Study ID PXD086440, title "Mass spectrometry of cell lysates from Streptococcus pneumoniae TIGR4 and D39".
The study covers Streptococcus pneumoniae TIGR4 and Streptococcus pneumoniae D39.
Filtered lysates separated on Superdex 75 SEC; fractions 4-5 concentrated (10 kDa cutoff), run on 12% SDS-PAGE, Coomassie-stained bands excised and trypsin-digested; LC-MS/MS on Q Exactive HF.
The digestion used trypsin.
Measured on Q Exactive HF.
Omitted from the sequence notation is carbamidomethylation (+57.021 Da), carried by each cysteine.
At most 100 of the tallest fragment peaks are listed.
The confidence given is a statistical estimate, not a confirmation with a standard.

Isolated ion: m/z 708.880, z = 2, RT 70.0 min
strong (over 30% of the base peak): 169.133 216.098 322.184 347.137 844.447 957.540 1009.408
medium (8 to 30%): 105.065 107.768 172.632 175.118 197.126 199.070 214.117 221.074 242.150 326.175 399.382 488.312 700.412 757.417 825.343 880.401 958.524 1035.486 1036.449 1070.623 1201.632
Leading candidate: SQMILSGPDILSR (near certain)
PTMs: none
Share of listed intensity explained: 47%
Bonds covered: 7 of 12
Source protein: Ribonuclease J (rnj, A0A0H2ZMS9)
Taxon: Streptococcus pneumoniae
Measured neutral mass: 1415.745 Da
Order not shown by the fragments: S1-Q2, G7-D9, I10-S12
What each peak is:
216.098 → b2
957.540 → y9
844.447 → y8
347.137 → b3
757.417 → y7
175.118 → y1
488.312 → y4
1070.623 → y10
199.070 → b2-NH3